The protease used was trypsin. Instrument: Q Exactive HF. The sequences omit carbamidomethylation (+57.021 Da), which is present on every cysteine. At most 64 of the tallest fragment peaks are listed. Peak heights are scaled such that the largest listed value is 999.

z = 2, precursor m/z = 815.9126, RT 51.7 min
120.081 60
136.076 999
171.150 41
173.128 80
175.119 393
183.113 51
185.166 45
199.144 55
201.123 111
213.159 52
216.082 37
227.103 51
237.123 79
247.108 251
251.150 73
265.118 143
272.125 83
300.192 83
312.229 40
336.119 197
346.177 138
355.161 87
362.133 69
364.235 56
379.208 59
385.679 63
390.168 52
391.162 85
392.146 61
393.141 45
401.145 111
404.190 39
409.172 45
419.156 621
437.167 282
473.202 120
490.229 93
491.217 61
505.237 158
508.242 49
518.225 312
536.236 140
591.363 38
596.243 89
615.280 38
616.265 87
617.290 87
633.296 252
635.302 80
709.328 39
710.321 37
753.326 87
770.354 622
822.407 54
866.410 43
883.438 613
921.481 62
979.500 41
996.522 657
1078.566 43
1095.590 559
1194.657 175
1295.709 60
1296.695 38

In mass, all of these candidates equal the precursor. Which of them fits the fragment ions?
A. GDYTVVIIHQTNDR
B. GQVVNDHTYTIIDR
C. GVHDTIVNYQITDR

Best fit: A
The b and y ions that match come to 14 for A, 1 for B and 1 for C.

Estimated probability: 0.99
Marked peaks: 175.12 y1 +R; 404.19 y3 +ND; 505.24 y4 +T; 633.30 y5 +Q; 770.35 y6 +H; 883.44 y7 +I; 996.52 y8 +I; 1095.59 y9 +V; 1194.66 y10 +V; 1295.71 y11 +T; 336.12 b3 +GDY; 437.17 b4 +T; 536.24 b5 +V; 635.30 b6 +V; 615.28 y5-H2O; 616.27 y5-NH3; 753.33 y6-NH3; 866.41 y7-NH3; 979.50 y8-NH3; 1078.57 y9-NH3; 419.16 b4-H2O; 518.23 b5-H2O; 617.29 b6-H2O; 409.17 a4; 508.24 a5; 171.15 internal-VV-CO; 173.13 internal-TV-CO; 183.11 internal-TV-H2O; 185.17 internal-VI-CO; 199.14 internal-VV; 201.12 internal-TV; 213.16 internal-VI; 237.12 internal-YT-CO; 247.11 internal-YT-H2O; 251.15 internal-IH; 265.12 internal-YT; 300.19 internal-TVV; 312.23 internal-VVI; 364.24 internal-IIH; 379.21 internal-IHQ; 136.08 Y immonium